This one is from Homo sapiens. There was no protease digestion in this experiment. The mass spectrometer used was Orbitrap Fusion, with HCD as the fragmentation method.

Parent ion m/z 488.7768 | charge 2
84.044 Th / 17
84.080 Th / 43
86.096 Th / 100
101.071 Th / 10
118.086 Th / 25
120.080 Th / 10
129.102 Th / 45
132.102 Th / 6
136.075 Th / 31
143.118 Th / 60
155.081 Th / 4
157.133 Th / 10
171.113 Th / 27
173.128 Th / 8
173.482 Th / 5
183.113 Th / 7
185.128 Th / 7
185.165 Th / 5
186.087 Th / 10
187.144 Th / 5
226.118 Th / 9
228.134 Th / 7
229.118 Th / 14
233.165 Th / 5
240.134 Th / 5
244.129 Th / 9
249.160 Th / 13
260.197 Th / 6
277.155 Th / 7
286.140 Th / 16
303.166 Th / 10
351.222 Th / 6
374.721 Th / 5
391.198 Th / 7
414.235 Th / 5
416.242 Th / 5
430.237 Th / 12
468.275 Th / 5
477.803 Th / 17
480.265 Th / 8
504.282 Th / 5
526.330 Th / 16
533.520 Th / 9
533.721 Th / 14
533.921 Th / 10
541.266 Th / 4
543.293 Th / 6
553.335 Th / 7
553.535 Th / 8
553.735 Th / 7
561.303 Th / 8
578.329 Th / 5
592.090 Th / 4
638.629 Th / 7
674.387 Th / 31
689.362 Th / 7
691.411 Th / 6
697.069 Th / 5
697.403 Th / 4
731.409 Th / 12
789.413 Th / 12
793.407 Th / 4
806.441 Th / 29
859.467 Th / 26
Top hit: GLDKFLGQV
Estimated confidence: 0.99
Modified residues: none
Molecular formula: C45H73N11O13
Theoretical neutral mass: 975.5389 Da
Precursor mass error: +0.1 ppm
Share of listed intensity explained: 62%
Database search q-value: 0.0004
Taxon: Homo sapiens
Neutral mass: 975.539 Da
Stretches of unproven order: G1-L2
Interpreted peaks: y1 at 118.086 | y3 at 303.166 | y6 at 691.411 | y7 at 806.441 | b2 at 171.113 | b3 at 286.140 | b4 at 414.235 | b5 at 561.303 | b6 at 674.387 | b7 at 731.409 | b8 at 859.467 | b8^2+ at 430.237 | y2-H2O at 228.134 | y2-NH3 at 229.118 | y7-NH3 at 789.413 | b5-H2O at 543.293 | a2 at 143.118 | precursor-NH3^2+ at 480.265 | internal GQ at 186.087 | internal DK at 244.129 | internal DKF at 391.198 | internal LDKF at 504.282 | immonium Q-NH3 at 84.044 | immonium K-NH3 at 84.080 | immonium L/I at 86.096 | immonium Q at 101.071 | immonium F at 120.080